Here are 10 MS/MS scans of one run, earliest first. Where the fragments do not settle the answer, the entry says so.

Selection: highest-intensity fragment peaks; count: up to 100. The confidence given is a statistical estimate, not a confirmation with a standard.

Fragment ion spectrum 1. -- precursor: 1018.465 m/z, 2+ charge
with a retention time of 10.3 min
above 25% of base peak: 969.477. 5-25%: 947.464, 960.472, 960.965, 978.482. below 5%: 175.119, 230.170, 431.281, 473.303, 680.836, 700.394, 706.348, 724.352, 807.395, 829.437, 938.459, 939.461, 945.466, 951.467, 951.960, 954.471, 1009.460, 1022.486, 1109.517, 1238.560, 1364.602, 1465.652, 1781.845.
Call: [+229.1629]-SRTGS[+79.9663]ESSQTGASATSGR
ID confidence: 0.85
Runners-up: [+229.1629]-SRT[+79.9663]GSESSQTGASATSGR, 0.10
Too few site-determining ions to place the modification firmly.
PTMs: a TMT 6/10/11-plex tag on the N-terminus and phosphorylation on S5
Molecular formula: C72[13C]4H132N26[15N]O36P
Share of listed intensity explained: 61%
Backbone bonds with an ion: 7 of 17
Protein's organism: Mus musculus
Annotation for the leading candidate:
175.12	y1
230.17	whole tag
473.30	b2
680.84	b12-H3PO4++
700.39	b5-H3PO4
706.35	y8
724.35	b13-H3PO4++
807.40	y9
829.44	b6-H3PO4
969.48	parent-H3PO4++
1009.46	parent-H2O++
1022.49	y11
1109.52	y12
1238.56	y13
1364.60	y15-H3PO4
1465.65	y16-H3PO4

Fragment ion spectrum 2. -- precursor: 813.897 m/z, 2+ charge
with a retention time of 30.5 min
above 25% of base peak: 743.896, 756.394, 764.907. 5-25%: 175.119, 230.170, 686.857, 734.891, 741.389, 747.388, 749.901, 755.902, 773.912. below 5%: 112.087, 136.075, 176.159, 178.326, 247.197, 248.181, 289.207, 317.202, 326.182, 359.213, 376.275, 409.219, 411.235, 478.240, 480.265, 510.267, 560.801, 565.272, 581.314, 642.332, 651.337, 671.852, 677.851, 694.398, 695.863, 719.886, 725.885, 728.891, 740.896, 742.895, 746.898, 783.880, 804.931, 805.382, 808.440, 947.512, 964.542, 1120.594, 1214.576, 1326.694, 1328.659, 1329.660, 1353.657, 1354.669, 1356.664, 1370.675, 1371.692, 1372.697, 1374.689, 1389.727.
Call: [+229.1629]-SYTLNRSS[+79.9663]YAR
ID confidence: 0.90
Runners-up: [+229.1629]-SYTLNRS[+79.9663]SYAR, 0.10
Too few site-determining ions to place the modification firmly.
PTMs: a TMT 6/10/11-plex tag on the N-terminus and phosphorylation on S8
Molecular formula: C64[13C]4H109N19[15N]O24P
Share of listed intensity explained: 42%
Backbone bonds with an ion: 8 of 10
Protein's organism: Mus musculus
Annotation for the leading candidate:
112.09	R-NH3 immonium
136.08	Y immonium
175.12	y1
230.17	whole tag
289.21	a1
317.20	b1
409.22	y3
478.24	y4-H3PO4
480.27	b2
560.80	b8-H3PO4++
565.27	y5-H3PO4
581.31	b3
642.33	b9-H3PO4++
677.85	b10-H3PO4++
694.40	b4
764.91	parent-H3PO4++
805.38	parent-NH3++
808.44	b5
947.51	b6-NH3
964.54	b6
1120.59	b8-H3PO4

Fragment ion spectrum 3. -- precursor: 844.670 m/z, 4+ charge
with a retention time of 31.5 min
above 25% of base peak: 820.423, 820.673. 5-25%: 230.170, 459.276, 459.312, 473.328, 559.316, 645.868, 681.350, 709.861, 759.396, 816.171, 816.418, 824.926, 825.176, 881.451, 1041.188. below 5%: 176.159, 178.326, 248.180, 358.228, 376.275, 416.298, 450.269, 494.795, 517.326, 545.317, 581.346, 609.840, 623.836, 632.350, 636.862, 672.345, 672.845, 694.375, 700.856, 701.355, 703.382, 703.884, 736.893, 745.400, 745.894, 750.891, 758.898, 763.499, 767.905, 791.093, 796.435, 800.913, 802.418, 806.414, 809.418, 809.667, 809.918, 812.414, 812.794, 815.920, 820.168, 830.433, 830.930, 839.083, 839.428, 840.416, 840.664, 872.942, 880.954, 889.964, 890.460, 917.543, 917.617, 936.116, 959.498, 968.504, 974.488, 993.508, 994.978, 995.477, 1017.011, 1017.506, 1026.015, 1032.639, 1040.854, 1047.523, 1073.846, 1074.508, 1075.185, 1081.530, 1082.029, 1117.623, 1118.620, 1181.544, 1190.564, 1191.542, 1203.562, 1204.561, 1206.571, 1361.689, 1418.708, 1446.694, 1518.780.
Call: [+229.1629]-QK[+229.1629]SDAEEDGVTGS[+79.9663]QDEEDSK[+229.1629]PK[+229.1629]
ID confidence: 0.85
Runners-up: [+229.1629]-QK[+229.1629]SDAEEDGVT[+79.9663]GSQDEEDSK[+229.1629]PK[+229.1629], 0.10
Too few site-determining ions to place the modification firmly.
PTMs: a TMT 6/10/11-plex tag on the N-terminus, a TMT 6/10/11-plex tag on K2, phosphorylation on S13, a TMT 6/10/11-plex tag on K20 and a TMT 6/10/11-plex tag on K22
Molecular formula: C126[13C]16H232N31[15N]4O56P
Share of listed intensity explained: 39%
Backbone bonds with an ion: 16 of 21
Protein's organism: Mus musculus
Annotation for the leading candidate:
230.17	whole tag
358.23	b1
376.28	y1
450.27	b4-H2O++
459.28	b4++
459.31	y4++
473.33	y2
494.80	b5++
559.32	b6++
581.35	y6++
623.84	b7++
636.86	y7-H2O++
645.87	y7++
672.35	b8-H2O++
672.85	b8-H2O++ isotope
681.35	b8++
694.38	y8-H2O++
700.86	b9-H2O++
701.36	b9-H2O++ isotope
703.38	y8++
703.88	y8++ isotope
709.86	b9++
758.90	y9-NH3++
759.40	b10++
800.91	b11-H2O++
809.92	b11++
820.17	parent-H3PO4++++
830.43	y11-H3PO4++
830.93	y11-H3PO4++ isotope
840.42	parent-NH3++++
840.66	parent-NH3++++ isotope
872.94	b13-H3PO4++
880.95	y12-H3PO4++
917.54	b4
917.62	y4
1032.64	y5
1117.62	b6
1118.62	b6 isotope
1361.69	b8
1418.71	b9

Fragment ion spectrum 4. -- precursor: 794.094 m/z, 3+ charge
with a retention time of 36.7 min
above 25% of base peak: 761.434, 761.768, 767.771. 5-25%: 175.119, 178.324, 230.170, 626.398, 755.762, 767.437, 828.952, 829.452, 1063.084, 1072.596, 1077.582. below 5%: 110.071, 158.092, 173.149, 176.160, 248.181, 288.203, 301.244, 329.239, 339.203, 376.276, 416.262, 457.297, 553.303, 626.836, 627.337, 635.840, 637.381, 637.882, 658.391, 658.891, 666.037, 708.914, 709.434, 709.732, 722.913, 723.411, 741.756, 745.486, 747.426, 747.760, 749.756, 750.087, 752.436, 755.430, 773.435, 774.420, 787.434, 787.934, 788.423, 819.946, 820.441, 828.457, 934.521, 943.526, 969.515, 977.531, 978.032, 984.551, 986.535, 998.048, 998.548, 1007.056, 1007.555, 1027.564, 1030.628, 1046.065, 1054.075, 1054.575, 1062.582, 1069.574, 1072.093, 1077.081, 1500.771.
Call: [+229.1629]-VGASK[+229.1629]EEREET[+79.9663]PIQLR
ID confidence: 0.99
PTMs: a TMT 6/10/11-plex tag on the N-terminus, a TMT 6/10/11-plex tag on K5 and phosphorylation on T11
Molecular formula: C93[13C]8H173N26[15N]2O35P
Share of listed intensity explained: 36%
Backbone bonds with an ion: 10 of 15
Annotation:
158.09	y1-NH3
175.12	y1
230.17	whole tag
288.20	y2
301.24	a1
329.24	b1
339.20	internal PIQ
416.26	y3
457.30	b3
626.40	y5
626.84	y10-H3PO4++
627.34	y10-H3PO4++ isotope
658.39	b8++
658.89	b8++ isotope
709.43	y6-H3PO4
722.91	b9++
723.41	b9++ isotope
761.43	parent-H3PO4+++
787.43	b10++
787.93	b10++ isotope
788.42	parent-NH3+++
828.95	b11-H3PO4++
829.45	b11-H3PO4++ isotope
977.53	y15-H3PO4++
978.03	y15-H3PO4++ isotope
998.05	b14-H3PO4++
998.55	b14-H3PO4++ isotope
1030.63	b6

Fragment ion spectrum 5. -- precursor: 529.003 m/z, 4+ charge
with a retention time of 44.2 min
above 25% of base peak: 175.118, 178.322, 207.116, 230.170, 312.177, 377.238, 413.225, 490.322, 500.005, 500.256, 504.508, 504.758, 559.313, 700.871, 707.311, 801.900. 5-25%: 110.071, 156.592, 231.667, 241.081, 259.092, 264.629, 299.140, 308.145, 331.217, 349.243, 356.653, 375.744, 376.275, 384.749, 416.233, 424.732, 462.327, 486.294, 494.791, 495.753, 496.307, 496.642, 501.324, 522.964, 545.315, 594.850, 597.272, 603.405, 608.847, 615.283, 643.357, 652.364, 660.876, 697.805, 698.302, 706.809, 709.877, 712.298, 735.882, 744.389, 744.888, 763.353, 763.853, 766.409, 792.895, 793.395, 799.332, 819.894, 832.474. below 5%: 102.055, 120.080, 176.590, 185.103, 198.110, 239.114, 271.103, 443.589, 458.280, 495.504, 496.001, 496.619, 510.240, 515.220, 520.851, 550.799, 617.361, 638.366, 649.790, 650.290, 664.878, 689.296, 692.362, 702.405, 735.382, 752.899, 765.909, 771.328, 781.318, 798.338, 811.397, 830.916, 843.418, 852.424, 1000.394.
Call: [+229.1629]-FIINDREVSDS[+79.9663]DTHR
ID confidence: 0.90
Runners-up: [+229.1629]-FIINDREVS[+79.9663]DSDTHR, 0.05
Too few site-determining ions to place the modification firmly.
PTMs: a TMT 6/10/11-plex tag on the N-terminus and phosphorylation on S11
Molecular formula: C83[13C]4H139N25[15N]O33P
Share of listed intensity explained: 61%
Backbone bonds with an ion: 13 of 14
Protein's organism: Mus musculus
Annotation for the leading candidate:
102.06	E immonium
110.07	H immonium
120.08	F immonium
156.59	y2++
175.12	y1
198.11	y3-H2O++
207.12	y3++
230.17	whole tag
239.11	internal TH
264.63	y4++
299.14	y5-H3PO4++
312.18	y2
349.24	a1
356.65	y6-H3PO4++
377.24	b1
413.23	y3
462.33	a2
490.32	b2
494.79	b6++
504.51	parent-H3PO4++++
510.24	y4-H2O
515.22	internal NDRE
550.80	b7-NH3++
559.31	b7++
597.27	y5-H3PO4
603.41	b3
608.85	b8++
643.36	b9-H2O++
649.79	y11-H3PO4++
650.29	y11-H3PO4++ isotope
652.36	b9++
700.87	b10-H2O++
706.81	y12-H3PO4++
707.31	y12-H3PO4++ isotope
709.88	b10++
712.30	y6-H3PO4
744.39	b11-H3PO4++
744.89	b11-H3PO4++ isotope
763.35	y13-H3PO4++
763.85	y13-H3PO4++ isotope
799.33	y7-H3PO4
801.90	b12-H3PO4++
819.89	y14-H3PO4++
832.47	b5
852.42	b13-H3PO4++

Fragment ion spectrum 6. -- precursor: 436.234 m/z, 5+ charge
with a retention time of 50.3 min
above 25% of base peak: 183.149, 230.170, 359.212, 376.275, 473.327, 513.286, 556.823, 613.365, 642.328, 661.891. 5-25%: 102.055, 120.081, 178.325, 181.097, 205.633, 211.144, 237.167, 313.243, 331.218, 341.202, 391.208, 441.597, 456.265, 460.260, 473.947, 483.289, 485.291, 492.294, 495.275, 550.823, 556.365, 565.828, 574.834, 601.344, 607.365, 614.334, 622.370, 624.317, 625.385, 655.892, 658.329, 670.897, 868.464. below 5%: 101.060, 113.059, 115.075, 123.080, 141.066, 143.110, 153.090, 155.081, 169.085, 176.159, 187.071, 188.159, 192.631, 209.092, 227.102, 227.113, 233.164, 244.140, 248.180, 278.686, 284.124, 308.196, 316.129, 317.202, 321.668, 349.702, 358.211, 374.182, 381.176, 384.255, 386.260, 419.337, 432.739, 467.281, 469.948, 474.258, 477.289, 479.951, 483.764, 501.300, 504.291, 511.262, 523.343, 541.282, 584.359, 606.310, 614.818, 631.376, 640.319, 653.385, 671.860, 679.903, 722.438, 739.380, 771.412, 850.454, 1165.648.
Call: [+229.1629]-EPGEPPLFSRPST[+79.9663]PK[+229.1629]
ID confidence: 0.95
PTMs: a TMT 6/10/11-plex tag on the N-terminus, phosphorylation on T13 and a TMT 6/10/11-plex tag on K15
Molecular formula: C90[13C]8H156N21[15N]2O30P
Share of listed intensity explained: 63%
Backbone bonds with an ion: 9 of 14
Protein's organism: Mus musculus
Annotation:
102.06	E immonium
120.08	F immonium
155.08	internal PG
183.15	internal PL-CO
187.07	internal GE
209.09	internal EP-H2O
211.14	internal PL
227.10	internal EP
230.17	whole tag
237.17	y2++
244.14	internal SR
278.69	y3-H3PO4++
284.12	internal PGE
308.20	internal PPL
331.22	a1
358.21	internal PLF
359.21	b1
376.28	y1
381.18	internal PGEP
391.21	internal FSR
456.27	b2
473.33	y2
485.29	a3
492.29	y7-H3PO4++
495.28	b3-H2O
504.29	internal LFSR
513.29	b3
541.28	y7++
556.37	y3-H3PO4
565.83	y8-H3PO4++
601.34	internal PLFSR
614.33	a4
614.82	y8++
622.37	y9-H3PO4++
624.32	b4-H2O
642.33	b4
670.90	y10-H3PO4++
739.38	b5

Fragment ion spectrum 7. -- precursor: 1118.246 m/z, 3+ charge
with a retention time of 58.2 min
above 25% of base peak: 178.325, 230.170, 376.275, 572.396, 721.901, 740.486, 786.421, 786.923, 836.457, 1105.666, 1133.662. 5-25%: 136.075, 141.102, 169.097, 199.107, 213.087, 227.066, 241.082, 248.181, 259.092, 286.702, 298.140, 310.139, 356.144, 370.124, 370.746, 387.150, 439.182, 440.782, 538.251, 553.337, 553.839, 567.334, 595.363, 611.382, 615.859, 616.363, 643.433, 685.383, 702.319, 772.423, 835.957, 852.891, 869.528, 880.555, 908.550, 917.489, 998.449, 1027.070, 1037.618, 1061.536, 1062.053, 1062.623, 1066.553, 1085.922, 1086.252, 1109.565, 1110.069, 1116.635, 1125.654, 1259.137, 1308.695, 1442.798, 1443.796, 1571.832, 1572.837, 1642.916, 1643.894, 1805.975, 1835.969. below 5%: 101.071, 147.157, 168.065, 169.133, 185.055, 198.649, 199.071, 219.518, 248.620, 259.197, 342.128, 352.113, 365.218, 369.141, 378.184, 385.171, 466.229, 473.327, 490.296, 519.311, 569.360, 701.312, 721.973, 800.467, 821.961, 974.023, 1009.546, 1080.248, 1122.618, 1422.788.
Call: [+229.1629]-GPARPSLPGAPPDEVYLSDS[+79.9663]PAEPAPVK[+229.1629]
ID confidence: 0.80
Runners-up: [+229.1629]-GPARPSLPGAPPDEVYLS[+79.9663]DSPAEPAPVK[+229.1629], 0.20
Too few site-determining ions to place the modification firmly.
Protein's organism: Mus musculus
Annotation for the leading candidate:
136.08	Y immonium
141.10	internal PA-CO
169.10	internal PA
213.09	internal PD
230.17	whole tag
259.20	a1
286.70	y3++
298.14	internal PAE
310.14	internal PPD
342.13	internal PDE
365.22	internal PAPV
370.75	y5++
376.28	y1
439.18	internal PPDE
466.23	internal PAEPA
519.31	y8++
538.25	internal PPDEV
567.33	b10++
572.40	y3
611.38	b4
615.86	b11++
616.36	b11++ isotope
643.43	y4
701.31	internal PPDEVY
721.90	b13++
740.49	y5
786.42	b14++
786.92	b14++ isotope
835.96	b15++
869.53	y6
880.56	a7
908.55	b7
917.49	b16++
974.02	b17++
1037.62	y8
1062.62	b9
1066.55	b19-NH3++
1105.67	a10
1109.57	b20-H3PO4++
1110.07	b20-H3PO4++ isotope
1116.64	b10-NH3
1133.66	b10
1308.70	y11-H3PO4
1442.80	b13
1571.83	b14
1572.84	b14 isotope

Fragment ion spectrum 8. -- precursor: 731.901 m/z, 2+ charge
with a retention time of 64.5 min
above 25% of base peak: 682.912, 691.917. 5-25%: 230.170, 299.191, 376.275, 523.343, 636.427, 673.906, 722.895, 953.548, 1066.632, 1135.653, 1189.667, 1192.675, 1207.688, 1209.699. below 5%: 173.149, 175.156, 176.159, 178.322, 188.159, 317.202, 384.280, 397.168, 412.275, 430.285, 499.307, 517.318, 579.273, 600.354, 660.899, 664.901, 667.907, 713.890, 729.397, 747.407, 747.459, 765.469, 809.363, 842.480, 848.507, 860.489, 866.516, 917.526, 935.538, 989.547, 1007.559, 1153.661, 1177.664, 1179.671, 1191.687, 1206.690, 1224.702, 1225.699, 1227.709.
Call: [+229.1629]-S[+79.9663]LSTELFK[+229.1629]
ID confidence: 0.50
Runners-up: [+229.1629]-S[+79.9663]LSTEIFK[+229.1629], 0.50
Mass alone cannot separate the I and L versions.
Annotation for the leading candidate:
230.17	whole tag
376.28	y1
397.17	b1
412.28	b2-H3PO4
499.31	b3-H3PO4
523.34	y2
579.27	b3-H2O
600.35	b4-H3PO4
636.43	y3
682.91	parent-H3PO4++
722.90	parent-H2O++
729.40	b5-H3PO4
747.46	y4-H2O
765.47	y4
809.36	b5-H2O
842.48	b6-H3PO4
848.51	y5-H2O
866.52	y5
935.54	y6-H2O
953.55	y6
989.55	b7-H3PO4
1066.63	y7

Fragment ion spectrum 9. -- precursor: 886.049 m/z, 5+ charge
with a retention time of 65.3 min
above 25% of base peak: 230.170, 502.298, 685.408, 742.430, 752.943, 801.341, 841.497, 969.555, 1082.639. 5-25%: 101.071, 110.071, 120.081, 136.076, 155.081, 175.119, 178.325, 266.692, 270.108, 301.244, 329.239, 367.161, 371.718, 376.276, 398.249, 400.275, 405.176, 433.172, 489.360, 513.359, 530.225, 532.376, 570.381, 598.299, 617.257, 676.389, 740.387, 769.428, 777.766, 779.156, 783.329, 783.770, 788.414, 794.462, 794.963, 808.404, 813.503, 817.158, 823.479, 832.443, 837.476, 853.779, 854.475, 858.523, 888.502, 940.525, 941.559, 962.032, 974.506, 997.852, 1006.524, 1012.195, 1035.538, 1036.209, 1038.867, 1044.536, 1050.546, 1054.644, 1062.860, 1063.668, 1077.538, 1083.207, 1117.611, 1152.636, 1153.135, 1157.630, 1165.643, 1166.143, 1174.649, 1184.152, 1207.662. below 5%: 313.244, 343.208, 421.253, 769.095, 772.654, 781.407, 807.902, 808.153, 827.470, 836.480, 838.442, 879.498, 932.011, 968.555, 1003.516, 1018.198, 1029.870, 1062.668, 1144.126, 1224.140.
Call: [+229.1629]-VALGDGVQLPPGDYSTT[+79.9663]PGGTLFSTT[+79.9663]PGGTRIIYDRK[+229.1629]
ID confidence: 0.40
Runners-up: [+229.1629]-VALGDGVQLPPGDY[+79.9663]STTPGGTLFSTT[+79.9663]PGGTRIIYDRK[+229.1629], 0.15; [+229.1629]-VALGDGVQLPPGDYS[+79.9663]TTPGGTLFSTT[+79.9663]PGGTRIIYDRK[+229.1629], 0.15; [+229.1629]-VALGDGVQLPPGDYST[+79.9663]TPGGTLFSTT[+79.9663]PGGTRIIYDRK[+229.1629], 0.05; anything else, 0.25
Too few site-determining ions to place the modification firmly.
Annotation for the leading candidate:
101.07	Q immonium
120.08	F immonium
136.08	Y immonium
155.08	internal PG
230.17	whole tag
266.69	y2++
270.11	internal PGD
301.24	a1
329.24	b1
367.16	internal PPGD
376.28	y1
398.25	y7+++
400.28	b2
433.17	internal PGDY
502.30	y11+++
513.36	b3
530.23	internal PPGDY
532.38	y2
570.38	b4
617.26	internal PPGDYS
685.41	b5
742.43	b6
752.94	y11++
794.46	y12-H3PO4++
794.96	y12-H3PO4++ isotope
813.50	a7
841.50	b7
888.50	y14-H3PO4++
941.56	a8
962.03	y15-H3PO4++
969.56	b8
1054.64	a9
1082.64	b9
1174.65	y20-H3PO4++

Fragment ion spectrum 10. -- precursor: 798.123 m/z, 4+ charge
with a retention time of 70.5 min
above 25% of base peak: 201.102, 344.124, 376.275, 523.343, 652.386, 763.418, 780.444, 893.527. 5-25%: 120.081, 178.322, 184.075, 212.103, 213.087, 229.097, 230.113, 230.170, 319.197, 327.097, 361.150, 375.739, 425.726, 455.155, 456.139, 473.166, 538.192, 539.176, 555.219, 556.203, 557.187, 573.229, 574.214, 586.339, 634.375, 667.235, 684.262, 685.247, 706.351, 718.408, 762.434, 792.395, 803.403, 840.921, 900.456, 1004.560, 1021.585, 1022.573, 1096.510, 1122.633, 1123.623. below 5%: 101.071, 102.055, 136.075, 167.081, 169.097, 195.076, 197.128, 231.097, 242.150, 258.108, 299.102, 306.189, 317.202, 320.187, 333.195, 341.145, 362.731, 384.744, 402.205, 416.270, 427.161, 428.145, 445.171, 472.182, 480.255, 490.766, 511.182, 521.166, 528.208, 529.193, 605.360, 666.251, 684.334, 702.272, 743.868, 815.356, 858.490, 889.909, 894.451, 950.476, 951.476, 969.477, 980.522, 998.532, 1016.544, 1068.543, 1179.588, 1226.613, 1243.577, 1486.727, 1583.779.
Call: [+229.1629]-SVTS[+79.9663]PISDFPAPPPYSAVS[+79.9663]PPPEAFSR
ID confidence: 0.75
Runners-up: [+229.1629]-SVT[+79.9663]SPISDFPAPPPYSAVS[+79.9663]PPPEAFSR, 0.10; anything else, 0.15
Too few site-determining ions to place the modification firmly.
Protein's organism: Mus musculus
Annotation for the leading candidate:
102.06	E immonium
120.08	F immonium
136.08	Y immonium
230.17	whole tag
317.20	b1
402.21	y7++
416.27	b2
480.26	y4
586.34	b4-H3PO4
706.35	y6
743.87	y14-H3PO4++
792.40	y15-H3PO4++
803.40	y7
840.92	y16-H3PO4++
889.91	y16++
894.45	b6
900.46	y8
969.48	y9-H3PO4
998.53	b8-H3PO4
1068.54	y10-H3PO4
1096.51	b8
1226.61	y12-H3PO4
1243.58	b9
1486.73	y14-H3PO4
1583.78	y15-H3PO4

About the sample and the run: The sample was taken from Mus musculus. Experimental condition: strain: C57BL/6J; material: quadriceps muscle; extract: TiO2 phosphopeptide enrichment (acetyl-lysine flow-through); sex: female; mixed groups: young, aged, aged + Corylin, pooled reference. enzyme=trypsin. Spectra were acquired on Orbitrap Fusion Lumos.